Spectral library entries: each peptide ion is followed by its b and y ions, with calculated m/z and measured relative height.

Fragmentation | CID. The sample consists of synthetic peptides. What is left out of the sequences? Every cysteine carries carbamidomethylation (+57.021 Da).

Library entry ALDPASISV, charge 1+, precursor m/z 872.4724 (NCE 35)
300.155 [1][b3] 318.202 [1][y3] 397.208 [1][b4] 405.234 [1][y4]
468.245 [3][b5] 476.271 [1][y5] 555.277 [13][b6] 573.324 [18][y6]
668.361 [100][b7] 688.351 [4][y7] 755.393 [22][b8] 801.435 [1][y8]

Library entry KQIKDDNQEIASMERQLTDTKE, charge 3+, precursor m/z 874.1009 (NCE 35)
257.161 [1][b2] 276.155 [2][y2] 297.142 [1][y5++] 307.187 [1][b5++]
370.245 [3][b3] 377.203 [13][y3] 417.714 [1][y7++] 492.230 [3][y4]
495.764 [1][y8++] 498.340 [2][b4] 550.273 [1][b9++] 560.286 [1][y9++]
593.278 [3][y5] 606.815 [1][b10++] 613.367 [2][b5] 625.806 [1][y10++]
642.333 [2][b11++] 669.322 [2][y11++] 685.849 [1][b12++] 704.840 [1][y12++]
706.362 [1][y6] 728.394 [5][b6] 751.369 [3][b13++] 761.383 [4][y13++]
815.891 [4][b14++] 825.904 [79][y14++] 834.420 [1][y7] 842.437 [4][b7]
889.933 [1][y15++] 893.941 [2][b15++] 946.955 [11][y16++] 957.971 [6][b16++]
970.495 [2][b8] 990.521 [3][y8] 1004.468 [13][y17++] 1014.513 [21][b17++]
1061.981 [18][y18++] 1065.036 [15][b18++] 1099.538 [4][b9] 1119.564 [3][y9]
1122.550 [100][b19++] 1126.029 [18][y19++] 1173.074 [39][b20++] 1182.571 [28][y20++]
1212.622 [2][b10] 1237.121 [1][b21++] 1246.600 [3][y21++] 1250.604 [1][y10]
1283.659 [2][b11] 1337.637 [2][y11] 1370.691 [1][b12] 1408.674 [2][y12]
1501.732 [1][b13] 1521.758 [1][y13] 1630.774 [1][b14] 1650.800 [1][y14]
1778.859 [1][y15] 1786.875 [1][b15] 1892.902 [1][y16]

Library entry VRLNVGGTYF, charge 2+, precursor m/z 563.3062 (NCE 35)
166.086 [13][y1] 256.177 [12][b2] 329.150 [67][y2] 348.711 [1][b7++]
369.261 [4][b3] 399.235 [8][b8++] 430.197 [7][y3] 480.767 [92][b9++]
483.304 [19][b4] 487.219 [7][y4] 513.772 [1][y9++] 544.240 [28][y5]
582.372 [52][b5] 639.394 [15][b6] 643.309 [15][y6] 696.415 [16][b7]
757.352 [2][y7] 797.463 [100][b8] 870.436 [24][y8] 960.526 [93][b9]
1026.537 [1][y9]

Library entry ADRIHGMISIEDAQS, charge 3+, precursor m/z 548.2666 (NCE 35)
187.071 [1][b2] 234.108 [3][y2] 297.161 [2][b5++] 305.146 [1][y3]
325.672 [1][b6++] 343.172 [1][b3] 391.192 [7][b7++] 420.173 [2][y4]
447.734 [26][b8++] 456.257 [1][b4] 491.250 [9][b9++] 547.792 [1][b10++]
593.315 [2][b5] 594.272 [1][y11++] 612.314 [25][b11++] 650.337 [1][b6]
662.299 [1][y6] 669.827 [39][b12++] 705.346 [66][b13++] 749.331 [1][y7]
769.375 [100][b14++] 781.377 [1][b7] 786.378 [1][y14++] 862.415 [1][y8]
894.461 [2][b8] 981.493 [1][b9] 1094.578 [1][b10] 1223.620 [1][b11]

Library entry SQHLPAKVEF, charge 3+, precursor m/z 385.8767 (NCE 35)
166.086 [34][y1] 216.098 [4][b2] 233.624 [10][b4++] 282.150 [7][b5++]
295.129 [1][y2] 297.168 [1][y5++] 317.669 [6][b6++] 345.695 [77][y6++]
353.157 [23][b3] 394.197 [1][y3] 402.237 [8][y7++] 431.251 [10][b8++]
466.241 [26][b4] 470.766 [18][y8++] 495.772 [100][b9++] 522.292 [7][y4]
534.795 [4][y9++] 563.294 [1][b5] 593.329 [13][y5] 634.331 [3][b6]
690.382 [21][y6] 762.426 [1][b7] 803.466 [1][y7] 940.525 [1][y8]

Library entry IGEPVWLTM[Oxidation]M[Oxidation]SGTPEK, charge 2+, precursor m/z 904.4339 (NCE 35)
276.155 [1][y2] 300.155 [2][b3] 373.208 [34][y3] 397.208 [1][b4]
474.256 [6][y4] 496.277 [25][b5] 507.218 [1][y9++] 531.277 [5][y5]
618.309 [9][y6] 656.799 [13][y11++] 682.356 [23][b6] 706.333 [2][y12++]
754.860 [100][y13++] 765.345 [10][y7] 795.440 [24][b7] 819.381 [9][y14++]
896.488 [2][b8] 912.380 [7][y8] 1013.428 [57][y9] 1043.523 [3][b9]
1126.512 [48][y10] 1190.558 [5][b10] 1277.590 [5][b11] 1312.591 [60][y11]
1334.612 [4][b12] 1411.660 [3][y12] 1435.660 [33][b13] 1508.712 [9][y13]
1532.712 [1][b14] 1637.755 [1][y14] 1661.755 [8][b15] 1694.776 [1][y15]

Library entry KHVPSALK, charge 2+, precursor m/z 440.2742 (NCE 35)
147.113 [1][y1] 258.163 [1][y5++] 260.197 [1][y2] 266.161 [2][b2]
275.161 [1][b5++] 331.234 [1][y3] 365.230 [3][b3] 376.227 [100][y7++]
418.266 [3][y4] 515.319 [12][y5] 549.314 [1][b5] 614.387 [8][y6]
620.352 [1][b6] 733.436 [3][b7] 751.446 [20][y7]

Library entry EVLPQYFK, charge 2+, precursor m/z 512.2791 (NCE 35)
147.113 [1][y1] 229.118 [5][b2] 293.155 [1][y4++] 294.181 [3][y2]
341.682 [57][y5++] 398.224 [9][y6++] 439.255 [1][b4] 447.758 [1][y7++]
457.245 [6][y3] 567.314 [1][b5] 585.303 [3][y4] 682.356 [100][y5]
730.377 [1][b6] 795.440 [13][y6] 877.445 [1][b7] 894.508 [1][y7]

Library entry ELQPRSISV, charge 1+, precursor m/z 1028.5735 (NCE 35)
318.202 [1][y3] 371.193 [1][b3] 405.234 [1][y4] 468.245 [1][b4]
561.336 [2][y5] 624.346 [20][b5] 658.388 [32][y6] 711.378 [8][b6]
786.447 [4][y7] 824.462 [7][b7] 899.531 [100][y8] 911.495 [36][b8]

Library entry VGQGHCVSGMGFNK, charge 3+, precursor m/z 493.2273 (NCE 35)
147.113 [1][y1] 157.097 [3][b2] 204.616 [1][y3++] 233.126 [1][y4++]
240.122 [1][b5++] 261.156 [1][y2] 285.156 [3][b3] 298.647 [2][y5++]
320.137 [2][b6++] 327.157 [2][y6++] 342.177 [1][b4] 369.671 [10][b7++]
370.673 [6][y7++] 408.224 [4][y3] 413.187 [11][b8++] 420.208 [2][y8++]
441.698 [18][b9++] 465.246 [32][y4] 479.236 [4][b5] 500.223 [1][y9++]
507.218 [5][b10++] 535.729 [2][b11++] 568.752 [3][y10++] 596.286 [9][y5]
597.263 [37][y11++] 609.263 [2][b12++] 639.267 [4][b6] 653.308 [38][y6]
661.292 [39][y12++] 689.803 [100][y13++] 738.335 [7][b7] 740.340 [31][y7]
825.367 [3][b8] 839.408 [2][y8] 882.389 [2][b9] 999.439 [1][y9]
1013.429 [1][b10] 1070.451 [1][b11] 1136.498 [1][y10] 1193.519 [1][y11]
1217.519 [1][b12]

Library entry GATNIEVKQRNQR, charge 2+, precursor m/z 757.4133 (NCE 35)
303.178 [9][y2] 344.156 [7][b4] 407.227 [2][b8++] 415.241 [1][y6++]
417.220 [23][y3] 457.241 [19][b5] 464.775 [100][y7++] 529.297 [9][y8++]
549.307 [3][b10++] 573.322 [6][y4] 585.839 [24][y9++] 586.283 [24][b6]
606.328 [8][b11++] 642.860 [16][y10++] 685.352 [31][b7] 693.384 [18][y11++]
701.380 [12][y5] 728.903 [4][y12++] 813.446 [17][b8] 829.475 [8][y6]
928.544 [16][y7] 941.505 [9][b9] 1057.586 [9][y8] 1097.606 [21][b10]
1211.649 [12][b11] 1339.708 [33][b12]

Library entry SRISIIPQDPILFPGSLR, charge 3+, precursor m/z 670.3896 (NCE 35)
216.632 [1][y4++] 244.140 [3][b2] 265.158 [9][y5++] 279.174 [1][b5++]
288.203 [1][y2] 335.716 [1][b6++] 338.692 [7][y6++] 357.224 [2][b3]
375.235 [3][y3] 384.242 [2][b7++] 395.235 [2][y7++] 432.257 [6][y4]
444.257 [3][b4] 448.272 [4][b8++] 451.777 [1][y8++] 500.303 [89][y9++]
505.785 [14][b9++] 529.309 [100][y5] 554.311 [19][b10++] 557.341 [63][b5]
557.816 [63][y10++] 610.854 [65][b11++] 621.846 [1][y11++] 670.372 [1][y12++]
670.425 [1][b6] 676.378 [62][y6] 726.914 [26][y13++] 740.930 [91][b13++]
767.477 [2][b7] 783.456 [2][y14++] 789.456 [59][b14++] 789.462 [59][y7]
817.967 [1][b15++] 826.972 [1][y15++] 861.483 [3][b16++] 883.514 [3][y16++]
895.536 [16][b8] 902.546 [8][y8] 918.025 [1][b17++] 961.565 [1][y17++]
999.599 [56][y9] 1010.563 [52][b9] 1107.616 [1][b10] 1114.625 [20][y10]
1220.700 [4][b11] 1242.684 [1][y11] 1333.784 [3][b12] 1339.737 [1][y12]
1480.852 [2][b13]